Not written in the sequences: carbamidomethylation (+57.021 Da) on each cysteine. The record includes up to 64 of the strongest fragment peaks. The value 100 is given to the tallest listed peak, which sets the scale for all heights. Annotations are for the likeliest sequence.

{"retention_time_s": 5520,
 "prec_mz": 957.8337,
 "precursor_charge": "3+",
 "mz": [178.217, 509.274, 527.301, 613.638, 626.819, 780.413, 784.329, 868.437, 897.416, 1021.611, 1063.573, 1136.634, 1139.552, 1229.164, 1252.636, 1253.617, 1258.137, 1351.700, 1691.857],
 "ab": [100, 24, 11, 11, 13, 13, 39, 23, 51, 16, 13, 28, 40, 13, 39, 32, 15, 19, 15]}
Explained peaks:
mz,ion
509.274,y5
784.329,y7 +CD
897.416,y8 +L
1139.552,y9 +K[GG]
1252.636,y10 +L
626.819,y10(2+)
1351.700,y11 +V
868.437,y15(2+)
1258.137,y22(2+)
1021.611,b9
1136.634,b10 +D
Top hit: DIKPQNLLVDPDTAVLK[GG]LCDFGSAK
Confidence in the match: 90%
Formula: C126H207N33O41S
Theoretical neutral mass: 2870.4848 Da
Precursor error: -1.9 ppm
Matched intensity: 60%
Backbone bonds with an ion: 9 of 24
Species: Homo sapiens
Measured neutral mass: 2870.479 Da

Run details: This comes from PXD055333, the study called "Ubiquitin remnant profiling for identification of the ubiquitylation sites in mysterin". organism=Homo sapiens. Recorded for this sample: strain: HEK293T; material: cells; genotype: mysterin RING finger mutant (H4014N) overexpression; extract: K-ε-GG ubiquitin remnant peptide enrichment. The digest was prepared with trypsin. Instrument: Orbitrap Fusion Lumos (fragmentation by HCD).